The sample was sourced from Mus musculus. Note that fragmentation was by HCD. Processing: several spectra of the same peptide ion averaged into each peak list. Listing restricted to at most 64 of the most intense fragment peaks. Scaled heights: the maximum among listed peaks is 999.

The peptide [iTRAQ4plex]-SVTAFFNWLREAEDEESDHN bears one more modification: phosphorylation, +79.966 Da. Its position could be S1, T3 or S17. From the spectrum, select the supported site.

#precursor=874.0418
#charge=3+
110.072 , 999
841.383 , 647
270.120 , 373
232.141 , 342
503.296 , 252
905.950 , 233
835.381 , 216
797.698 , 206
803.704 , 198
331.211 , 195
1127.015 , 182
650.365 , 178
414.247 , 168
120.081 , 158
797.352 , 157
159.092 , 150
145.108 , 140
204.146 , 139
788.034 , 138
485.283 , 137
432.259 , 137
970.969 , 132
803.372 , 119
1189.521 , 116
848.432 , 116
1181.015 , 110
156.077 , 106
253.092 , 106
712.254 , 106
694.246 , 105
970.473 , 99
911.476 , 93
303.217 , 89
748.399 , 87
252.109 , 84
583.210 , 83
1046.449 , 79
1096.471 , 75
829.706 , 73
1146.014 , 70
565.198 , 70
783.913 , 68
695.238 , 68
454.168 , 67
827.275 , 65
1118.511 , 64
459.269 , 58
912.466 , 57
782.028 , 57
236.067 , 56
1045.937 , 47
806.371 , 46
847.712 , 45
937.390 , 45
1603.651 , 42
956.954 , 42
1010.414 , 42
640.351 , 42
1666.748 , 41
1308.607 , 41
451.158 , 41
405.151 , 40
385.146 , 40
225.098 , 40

The peptide is [iTRAQ4plex]-SVTAFFNWLREAEDEES[Phospho]DHN, with the modification on S17. The modification must be on S17, not on T3, to fit b4 at 503.296, b5 at 650.365 and b14^2+ at 905.950. The signal assigned to b1 at 232.141, b4 at 503.296 and b14^2+ at 905.950 is compatible with S17 and not with S1.

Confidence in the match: 99%
Assignments:
- y2, 270.120
- y3, 385.146
- b1, 232.141
- b2, 331.211
- b3, 432.259
- b4, 503.296
- b5, 650.365
- b7, 911.476
- b11^2+, 748.399
- b12^2+, 783.913
- b13^2+, 848.432
- b14^2+, 905.950
- b15^2+, 970.473
- y2-H2O, 252.109
- y2-NH3, 253.092
- y4-H3PO4, 454.168
- y5-H3PO4, 583.210
- y6-H3PO4, 712.254
- y7-H3PO4, 827.275
- y17-H3PO4^2+, 1045.937
- y18-H3PO4^2+, 1096.471
- y19-H3PO4^2+, 1146.014
- b3-H2O, 414.247
- b4-H2O, 485.283
- b18-H3PO4^2+, 1127.015
- a1, 204.146
- a2, 303.217
- parent-H3PO4^3+, 841.383
- immonium H, 110.072
- immonium F, 120.081
- immonium W, 159.092
- whole tag, 145.108
- b7 iso1, 912.466
- b15^2+ iso1, 970.969
- y17-H3PO4^2+ iso1, 1046.449